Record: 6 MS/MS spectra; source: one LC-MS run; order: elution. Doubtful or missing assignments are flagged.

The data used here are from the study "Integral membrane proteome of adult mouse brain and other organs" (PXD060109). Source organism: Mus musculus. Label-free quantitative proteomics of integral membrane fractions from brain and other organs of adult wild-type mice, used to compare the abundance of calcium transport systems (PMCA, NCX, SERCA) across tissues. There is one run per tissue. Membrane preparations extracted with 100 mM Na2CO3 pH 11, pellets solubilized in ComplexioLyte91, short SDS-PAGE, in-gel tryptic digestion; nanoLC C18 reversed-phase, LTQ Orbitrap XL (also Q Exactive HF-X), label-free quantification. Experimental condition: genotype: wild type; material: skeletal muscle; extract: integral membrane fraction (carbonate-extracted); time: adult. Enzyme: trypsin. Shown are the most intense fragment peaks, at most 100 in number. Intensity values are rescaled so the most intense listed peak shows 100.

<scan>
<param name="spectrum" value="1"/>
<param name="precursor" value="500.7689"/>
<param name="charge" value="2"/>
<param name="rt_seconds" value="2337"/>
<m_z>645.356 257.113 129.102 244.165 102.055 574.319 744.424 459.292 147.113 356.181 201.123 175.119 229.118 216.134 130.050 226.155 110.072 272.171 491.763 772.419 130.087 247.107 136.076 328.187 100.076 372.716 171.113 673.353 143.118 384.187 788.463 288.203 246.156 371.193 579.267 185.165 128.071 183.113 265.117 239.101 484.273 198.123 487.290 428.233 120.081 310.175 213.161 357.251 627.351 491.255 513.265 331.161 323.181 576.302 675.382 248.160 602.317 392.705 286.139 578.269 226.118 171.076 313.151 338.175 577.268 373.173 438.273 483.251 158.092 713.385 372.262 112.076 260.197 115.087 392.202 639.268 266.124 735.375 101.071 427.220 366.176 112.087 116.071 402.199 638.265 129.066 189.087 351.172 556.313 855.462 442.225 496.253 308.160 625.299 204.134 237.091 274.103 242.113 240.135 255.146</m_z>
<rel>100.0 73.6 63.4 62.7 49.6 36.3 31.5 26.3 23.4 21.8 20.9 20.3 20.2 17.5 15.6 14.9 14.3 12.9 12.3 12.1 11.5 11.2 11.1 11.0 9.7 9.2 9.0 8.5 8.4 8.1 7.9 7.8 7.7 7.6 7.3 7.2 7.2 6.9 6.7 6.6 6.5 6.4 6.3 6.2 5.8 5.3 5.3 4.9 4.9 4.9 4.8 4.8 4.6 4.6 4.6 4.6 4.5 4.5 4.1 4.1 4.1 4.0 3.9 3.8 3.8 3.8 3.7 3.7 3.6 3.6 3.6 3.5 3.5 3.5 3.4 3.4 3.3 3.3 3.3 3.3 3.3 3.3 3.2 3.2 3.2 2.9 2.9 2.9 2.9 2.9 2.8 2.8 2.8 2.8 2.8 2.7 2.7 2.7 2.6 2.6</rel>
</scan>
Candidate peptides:
#1 [Formyl]-VEVADSKPK: 0.90
Chemical formula: C43H73N11O16 | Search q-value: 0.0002 | From protein: Periaxin (Prx, O55103) | Protein positions: 955-963 | Organism: Mus musculus | Precursor neutral mass: 999.523 Da
Annotation:
y6	645.356
b2	257.113
y1-18	129.102
y2	244.165
E immonium	102.055
y5	574.319
y7	744.424
y4	459.292
y1	147.113
b3	356.181
a2	229.118
SK internal	216.134
y2-18	226.155
precursor-18^2+	491.763
y1-17	130.087
a3	328.187
a1	100.076
y7^2+	372.716
VA internal	171.113
VA-28 internal	143.118
b1	128.071
b2-18	239.101
SK-18 internal	198.123
y8-18^2+	428.233
y6-18	627.351
DSK internal	331.161
y6^2+	323.181
VAD internal	286.139
DSK-18 internal	313.151
VADS internal	373.173
y3	372.262
b4	427.220
ADSK internal	402.199
y5-18	556.313
y8-18	855.462
ADS internal	274.103

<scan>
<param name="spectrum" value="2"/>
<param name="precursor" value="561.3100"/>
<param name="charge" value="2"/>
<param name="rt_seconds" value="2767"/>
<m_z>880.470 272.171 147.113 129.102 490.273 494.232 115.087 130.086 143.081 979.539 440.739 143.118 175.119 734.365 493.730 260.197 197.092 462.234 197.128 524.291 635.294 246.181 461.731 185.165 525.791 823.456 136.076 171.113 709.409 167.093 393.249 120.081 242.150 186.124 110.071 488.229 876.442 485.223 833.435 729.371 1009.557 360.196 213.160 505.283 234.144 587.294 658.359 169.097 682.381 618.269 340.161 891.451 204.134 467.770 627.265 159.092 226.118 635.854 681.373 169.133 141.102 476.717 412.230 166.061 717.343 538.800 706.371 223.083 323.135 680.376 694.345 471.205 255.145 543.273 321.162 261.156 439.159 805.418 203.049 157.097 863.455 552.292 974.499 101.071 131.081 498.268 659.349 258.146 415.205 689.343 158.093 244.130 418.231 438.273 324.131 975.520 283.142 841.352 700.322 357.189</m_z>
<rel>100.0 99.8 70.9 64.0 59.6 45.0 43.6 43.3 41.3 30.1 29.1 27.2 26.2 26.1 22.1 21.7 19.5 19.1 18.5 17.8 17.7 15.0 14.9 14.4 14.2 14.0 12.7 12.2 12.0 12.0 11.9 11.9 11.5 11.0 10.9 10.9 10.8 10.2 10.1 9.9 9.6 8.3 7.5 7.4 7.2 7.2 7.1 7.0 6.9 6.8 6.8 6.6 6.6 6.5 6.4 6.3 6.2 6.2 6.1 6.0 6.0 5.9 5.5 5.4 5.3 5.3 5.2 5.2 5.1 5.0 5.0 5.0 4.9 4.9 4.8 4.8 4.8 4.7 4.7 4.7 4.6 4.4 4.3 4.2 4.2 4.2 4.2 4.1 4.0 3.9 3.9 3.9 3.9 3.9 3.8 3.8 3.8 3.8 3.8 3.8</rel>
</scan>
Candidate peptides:
#1 AAVGNK[Carbamidomethyl]MFVK: 0.75
Precursor neutral mass: 1120.605 Da
Annotation:
y7	880.470
y1	147.113
y1-18	129.102
y8^2+	490.273
a2	115.087
y1-17	130.086
b2	143.081
y8	979.539
y7^2+	440.739
AV-28 internal	143.118
y4	524.291
y2	246.181
y9^2+	525.791
y6	823.456
AV internal	171.113
y5	709.409
y3	393.249
F immonium	120.081
b3	242.150
GNK[Carbamidomethyl]M internal	488.229
b8	876.442
b7	729.371
y6^2+	412.230
VG internal	157.097
GNK[Carbamidomethyl] internal	357.189

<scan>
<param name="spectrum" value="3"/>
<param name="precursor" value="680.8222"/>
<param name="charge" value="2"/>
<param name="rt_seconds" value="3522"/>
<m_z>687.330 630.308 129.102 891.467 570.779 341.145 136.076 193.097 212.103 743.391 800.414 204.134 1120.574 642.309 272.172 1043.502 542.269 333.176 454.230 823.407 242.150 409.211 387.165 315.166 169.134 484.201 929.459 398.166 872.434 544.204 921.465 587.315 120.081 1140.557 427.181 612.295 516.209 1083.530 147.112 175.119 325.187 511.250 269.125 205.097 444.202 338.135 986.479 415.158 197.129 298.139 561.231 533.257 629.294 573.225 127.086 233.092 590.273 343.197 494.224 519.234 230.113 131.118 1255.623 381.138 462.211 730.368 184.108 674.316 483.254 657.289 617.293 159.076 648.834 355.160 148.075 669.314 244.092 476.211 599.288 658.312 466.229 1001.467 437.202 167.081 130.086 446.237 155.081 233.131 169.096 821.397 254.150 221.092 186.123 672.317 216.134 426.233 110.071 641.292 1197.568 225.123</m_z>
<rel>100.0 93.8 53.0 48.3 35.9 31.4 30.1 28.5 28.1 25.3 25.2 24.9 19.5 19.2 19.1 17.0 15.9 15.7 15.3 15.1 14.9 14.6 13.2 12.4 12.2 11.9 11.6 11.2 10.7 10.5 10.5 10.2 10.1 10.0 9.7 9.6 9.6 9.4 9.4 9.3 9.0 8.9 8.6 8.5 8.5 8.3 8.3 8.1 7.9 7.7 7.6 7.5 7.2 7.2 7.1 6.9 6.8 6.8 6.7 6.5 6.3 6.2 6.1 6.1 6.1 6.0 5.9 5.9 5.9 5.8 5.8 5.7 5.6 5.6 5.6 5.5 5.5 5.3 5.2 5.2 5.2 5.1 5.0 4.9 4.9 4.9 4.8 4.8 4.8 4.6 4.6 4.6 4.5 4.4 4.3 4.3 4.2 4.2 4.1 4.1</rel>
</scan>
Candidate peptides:
#1 YGPNELPAE[Carbamidomethyl]EGK: 0.70
Precursor neutral mass: 1359.630 Da
Annotation:
y6	687.330
y1-18	129.102
y10^2+	570.779
PNE internal	341.145
Y immonium	136.076
a2	193.097
y7	800.414
y2	204.134
y9	1043.502
y3	333.176
PNEL internal	454.230
y3-18	315.166
PAE[Carbamidomethyl]E internal	484.201
y8	929.459
GPNE internal	398.166
b5-17	544.204
y10	1140.557
y1	147.112
GPN internal	269.125
b4-17	415.158
b5	561.231
y5	590.273
y4	519.234
b6	674.316
b6-17	657.289
PAE[Carbamidomethyl] internal	355.160
y6-18	669.314
y11^2+	599.288
y1-17	130.086
b2	221.092
y2-18	186.123
precursor-17^2+	672.317
y11	1197.568

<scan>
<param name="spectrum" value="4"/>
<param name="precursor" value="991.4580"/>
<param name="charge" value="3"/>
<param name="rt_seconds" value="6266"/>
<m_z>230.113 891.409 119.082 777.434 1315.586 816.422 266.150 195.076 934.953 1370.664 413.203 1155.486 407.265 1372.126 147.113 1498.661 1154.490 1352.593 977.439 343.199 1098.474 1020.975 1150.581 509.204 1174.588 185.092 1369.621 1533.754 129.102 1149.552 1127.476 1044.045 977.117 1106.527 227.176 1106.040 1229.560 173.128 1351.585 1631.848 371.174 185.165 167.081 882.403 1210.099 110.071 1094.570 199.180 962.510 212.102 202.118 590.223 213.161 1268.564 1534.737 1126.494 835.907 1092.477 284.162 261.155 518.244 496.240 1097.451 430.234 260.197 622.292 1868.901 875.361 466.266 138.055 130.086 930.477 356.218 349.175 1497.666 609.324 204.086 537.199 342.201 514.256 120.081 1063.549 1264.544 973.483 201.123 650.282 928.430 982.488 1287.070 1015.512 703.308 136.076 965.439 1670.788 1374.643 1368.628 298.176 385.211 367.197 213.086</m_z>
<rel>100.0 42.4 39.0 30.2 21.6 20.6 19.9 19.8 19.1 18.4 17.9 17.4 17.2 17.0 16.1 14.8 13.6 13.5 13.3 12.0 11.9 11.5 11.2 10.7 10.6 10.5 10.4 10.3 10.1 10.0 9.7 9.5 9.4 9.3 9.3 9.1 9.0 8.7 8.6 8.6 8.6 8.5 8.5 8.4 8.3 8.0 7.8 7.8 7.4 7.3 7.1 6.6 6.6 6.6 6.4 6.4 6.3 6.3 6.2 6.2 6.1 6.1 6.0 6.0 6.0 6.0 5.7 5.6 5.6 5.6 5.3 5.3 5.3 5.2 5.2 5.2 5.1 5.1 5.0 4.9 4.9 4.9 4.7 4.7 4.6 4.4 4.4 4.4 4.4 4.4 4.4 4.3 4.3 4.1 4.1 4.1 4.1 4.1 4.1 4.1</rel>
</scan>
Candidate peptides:
#1 TQLGDC[Carbamidomethyl]SGIGDPTHYGYSTGQPC[Propionamide]VFIK: 0.70
Precursor neutral mass: 2971.352 Da
Annotation:
b2	230.113
y6	777.434
y24^2+	1315.586
y16^2+	934.953
y12	1370.664
y3	407.265
y25^2+	1372.126
y1	147.113
b3	343.199
b21^2+	1098.474
y18^2+	1020.975
y10	1150.581
y13	1533.754
y1-18	129.102
y21^2+	1149.552
y20^2+	1106.040
y22^2+	1229.560
PC[Propionamide]V internal	371.174
H immonium	110.071
y8	962.510
b2-18	212.102
a2	202.118
y14^2+	835.907
PC[Propionamide]VF internal	518.244
y2	260.197
y16	1868.901
y1-17	130.086
F immonium	120.081
y9	1063.549
y23^2+	1287.070
Y immonium	136.076
y14	1670.788
b2-17	213.086

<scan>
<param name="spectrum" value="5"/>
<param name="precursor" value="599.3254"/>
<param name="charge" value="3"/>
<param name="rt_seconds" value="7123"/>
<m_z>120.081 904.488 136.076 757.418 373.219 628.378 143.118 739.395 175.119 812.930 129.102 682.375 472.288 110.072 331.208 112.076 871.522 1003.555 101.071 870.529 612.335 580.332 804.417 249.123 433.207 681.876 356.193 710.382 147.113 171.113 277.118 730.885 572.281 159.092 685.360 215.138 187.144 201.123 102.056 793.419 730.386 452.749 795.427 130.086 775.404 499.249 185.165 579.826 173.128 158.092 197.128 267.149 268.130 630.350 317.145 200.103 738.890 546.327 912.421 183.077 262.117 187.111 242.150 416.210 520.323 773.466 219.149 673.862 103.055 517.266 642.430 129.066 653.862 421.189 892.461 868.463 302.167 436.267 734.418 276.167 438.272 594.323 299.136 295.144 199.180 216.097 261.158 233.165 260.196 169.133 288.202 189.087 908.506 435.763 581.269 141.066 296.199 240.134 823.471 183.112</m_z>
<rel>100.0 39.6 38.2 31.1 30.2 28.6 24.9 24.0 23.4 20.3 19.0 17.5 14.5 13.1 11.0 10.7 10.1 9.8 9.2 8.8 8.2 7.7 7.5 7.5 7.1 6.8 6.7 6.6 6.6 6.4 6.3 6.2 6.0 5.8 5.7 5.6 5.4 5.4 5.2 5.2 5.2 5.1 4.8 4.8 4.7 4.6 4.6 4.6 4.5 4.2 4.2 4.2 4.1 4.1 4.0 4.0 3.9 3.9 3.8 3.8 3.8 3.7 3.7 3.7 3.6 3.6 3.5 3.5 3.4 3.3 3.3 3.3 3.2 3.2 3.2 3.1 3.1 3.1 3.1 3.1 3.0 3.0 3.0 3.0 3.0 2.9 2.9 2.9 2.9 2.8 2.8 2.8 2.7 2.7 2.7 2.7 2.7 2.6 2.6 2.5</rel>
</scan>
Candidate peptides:
#1 TSQVTLYVFEK[Formyl]VPTR: 0.90
Chemical formula: C82H130N20O25 | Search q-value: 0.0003 | From protein: Myelin protein P0 (Mpz, P27573) | Protein positions: 139-153 | Organism: Mus musculus | Precursor neutral mass: 1794.954 Da
Annotation:
F immonium	120.081
y7	904.488
Y immonium	136.076
y6	757.418
y3	373.219
y5	628.378
y1	175.119
y11-17^2+	682.375
y4	472.288
y8	1003.555
Q immonium	101.071
b6-18	612.335
FE-28 internal	249.123
FEK[Formyl] internal	433.207
y11-18^2+	681.876
y3-17	356.193
FE internal	277.118
TL internal	215.138
TL-28 internal	187.144
VT internal	201.123
E immonium	102.056
b7	793.419
y7^2+	452.749
y13-18^2+	795.427
b7-18	775.404
b5-18	499.249
VT-28 internal	173.128
y1-17	158.092
VP internal	197.128
b6	630.350
b3	317.145
y3^2+	187.111
b4	416.210
b5	517.266
y2	276.167
b3-18	299.136
SQ internal	216.097
VP-28 internal	169.133
b2	189.087
VT-18 internal	183.112

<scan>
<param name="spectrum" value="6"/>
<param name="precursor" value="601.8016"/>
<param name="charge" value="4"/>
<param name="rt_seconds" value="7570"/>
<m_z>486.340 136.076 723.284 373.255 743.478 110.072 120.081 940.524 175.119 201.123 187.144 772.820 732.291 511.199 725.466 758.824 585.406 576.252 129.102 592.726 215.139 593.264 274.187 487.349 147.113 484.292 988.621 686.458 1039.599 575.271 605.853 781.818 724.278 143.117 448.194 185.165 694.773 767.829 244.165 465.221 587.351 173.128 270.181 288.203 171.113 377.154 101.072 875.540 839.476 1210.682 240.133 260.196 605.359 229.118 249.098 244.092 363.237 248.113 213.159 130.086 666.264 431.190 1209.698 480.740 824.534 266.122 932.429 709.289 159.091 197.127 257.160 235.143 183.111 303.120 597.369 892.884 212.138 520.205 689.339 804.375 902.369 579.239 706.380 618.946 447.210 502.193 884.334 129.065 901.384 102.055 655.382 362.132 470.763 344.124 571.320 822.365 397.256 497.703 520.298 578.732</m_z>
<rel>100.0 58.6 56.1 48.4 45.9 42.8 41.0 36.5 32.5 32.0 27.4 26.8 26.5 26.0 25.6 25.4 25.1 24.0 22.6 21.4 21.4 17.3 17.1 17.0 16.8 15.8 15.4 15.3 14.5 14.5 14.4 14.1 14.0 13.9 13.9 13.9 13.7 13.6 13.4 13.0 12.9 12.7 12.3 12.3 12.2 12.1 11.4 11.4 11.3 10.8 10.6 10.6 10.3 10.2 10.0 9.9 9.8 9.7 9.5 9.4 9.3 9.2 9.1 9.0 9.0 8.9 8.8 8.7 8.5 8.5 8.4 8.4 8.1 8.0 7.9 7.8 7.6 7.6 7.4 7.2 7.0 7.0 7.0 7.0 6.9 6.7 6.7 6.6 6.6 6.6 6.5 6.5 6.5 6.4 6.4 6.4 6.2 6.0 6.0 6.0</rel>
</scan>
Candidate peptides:
#1 [Formyl]-HHSDFYSHYFGGVVGTVLVVR: 0.80
Precursor neutral mass: 2403.177 Da
Annotation:
y4	486.340
Y immonium	136.076
b12-18^2+	723.284
y3	373.255
y7	743.478
H immonium	110.072
F immonium	120.081
y1	175.119
TV internal	201.123
b13-18^2+	772.820
b12^2+	732.291
b8-18^2+	511.199
y7-18	725.466
y5	585.406
b9-18^2+	592.726
y2	274.187
y6	686.458
HYF internal	448.194
VL-28 internal	185.165
b11-18^2+	694.773
TV-28 internal	173.128
y7-18^2+	363.237
VL internal	213.159
b10-18^2+	666.264
y8-18	824.534
y2-17	257.160
TV-18 internal	183.111
b2	303.120
b8^2+	520.205
b7-18	884.334
b16-18^2+	901.384